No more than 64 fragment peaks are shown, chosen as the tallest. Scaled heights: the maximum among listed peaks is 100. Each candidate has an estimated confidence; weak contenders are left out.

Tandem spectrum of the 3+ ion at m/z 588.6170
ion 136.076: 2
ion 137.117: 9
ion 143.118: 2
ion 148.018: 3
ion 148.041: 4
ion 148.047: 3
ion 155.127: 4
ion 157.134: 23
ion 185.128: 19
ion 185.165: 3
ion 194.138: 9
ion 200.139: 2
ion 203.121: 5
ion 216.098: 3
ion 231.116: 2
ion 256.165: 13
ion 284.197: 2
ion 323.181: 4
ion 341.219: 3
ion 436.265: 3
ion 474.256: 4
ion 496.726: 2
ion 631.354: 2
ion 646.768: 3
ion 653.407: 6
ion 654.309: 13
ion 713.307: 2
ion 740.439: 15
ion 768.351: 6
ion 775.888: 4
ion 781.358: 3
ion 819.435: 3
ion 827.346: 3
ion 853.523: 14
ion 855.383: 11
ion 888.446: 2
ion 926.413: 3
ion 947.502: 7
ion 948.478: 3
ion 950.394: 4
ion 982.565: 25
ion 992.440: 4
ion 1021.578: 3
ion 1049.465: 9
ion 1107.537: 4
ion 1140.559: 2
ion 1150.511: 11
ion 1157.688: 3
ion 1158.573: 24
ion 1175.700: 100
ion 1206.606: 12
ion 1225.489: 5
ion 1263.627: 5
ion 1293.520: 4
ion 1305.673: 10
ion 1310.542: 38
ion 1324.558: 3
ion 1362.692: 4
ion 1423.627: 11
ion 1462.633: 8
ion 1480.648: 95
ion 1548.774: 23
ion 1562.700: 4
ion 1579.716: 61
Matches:
  ALVGIC[Carbamidomethyl]TGHSNPGEDAR[Label:13C(6)15N(4)] - 99%
Bonds covered: 12 of 16
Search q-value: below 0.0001
Neutral mass: 1762.829 Da
Fragment ions: 256.165 [y2] | 654.309 [y6] | 768.351 [y7] | 855.383 [y8] | 992.440 [y9] | 496.726 [y9^2] | 1049.465 [y10] | 1150.511 [y11] | 1310.542 [y12] | 1423.627 [y13] | 1480.648 [y14] | 185.128 [b2] | 284.197 [b3] | 341.219 [b4] | 1579.716 [b16] | 1293.520 [y12-17] | 646.768 [y12-18^2] | 1462.633 [y14-18] | 1562.700 [b16-17] | 781.358 [b16-18^2] | 157.134 [a2]

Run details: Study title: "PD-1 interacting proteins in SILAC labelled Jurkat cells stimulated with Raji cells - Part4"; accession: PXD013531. Organism: Homo sapiens. Sample details: strain: Jurkat T cells with heavy-labelled Raji B cells; material: PD-1-OST affinity-purified complexes from cell lysate; extract: Strep-Tactin affinity purification. The proteins had been digested by trypsin. The mass spectrometer was Orbitrap Fusion Lumos. The software merged each recognised isotope cluster into one peak at charge 1.